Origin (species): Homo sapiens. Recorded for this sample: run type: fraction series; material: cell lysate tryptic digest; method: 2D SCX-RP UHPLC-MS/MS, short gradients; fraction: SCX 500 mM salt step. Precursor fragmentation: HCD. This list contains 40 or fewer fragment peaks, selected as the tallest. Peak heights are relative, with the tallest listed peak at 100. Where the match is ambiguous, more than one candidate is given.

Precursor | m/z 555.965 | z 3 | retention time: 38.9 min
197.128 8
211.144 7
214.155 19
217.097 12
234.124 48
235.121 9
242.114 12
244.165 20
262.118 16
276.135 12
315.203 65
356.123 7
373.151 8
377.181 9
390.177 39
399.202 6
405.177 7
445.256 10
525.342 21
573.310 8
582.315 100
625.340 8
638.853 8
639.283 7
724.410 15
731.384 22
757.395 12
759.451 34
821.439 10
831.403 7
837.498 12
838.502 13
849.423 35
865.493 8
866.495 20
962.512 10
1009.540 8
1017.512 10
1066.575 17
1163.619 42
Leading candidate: NFQLPGSYPHPIPAK
Estimated confidence: very high
Modified residues: none
Monoisotopic mass: 1664.8675 Da
Intensity explained: 64%
Cleavages seen: 8 of 14
Protein match: Protein transport protein Sec24A (SEC24A, O95486)
Residues: 51-65
Order not shown by the fragments: N1-F2, S7-Y8, P9-H10, P11-I12, P13-K15
Annotated peaks: internal LP 211.144; a2 234.124; internal PH 235.121; internal PGS 242.114; b2 262.118; internal FQ 276.135; y3 315.203; b3-NH3 373.151; b3 390.177; internal PGSY 405.177; internal PHPI 445.256; y5 525.342; y11-H2O++ 573.310; y11++ 582.315; y12++ 638.853; y7 759.451; y9 1009.540; y10 1066.575; y11 1163.619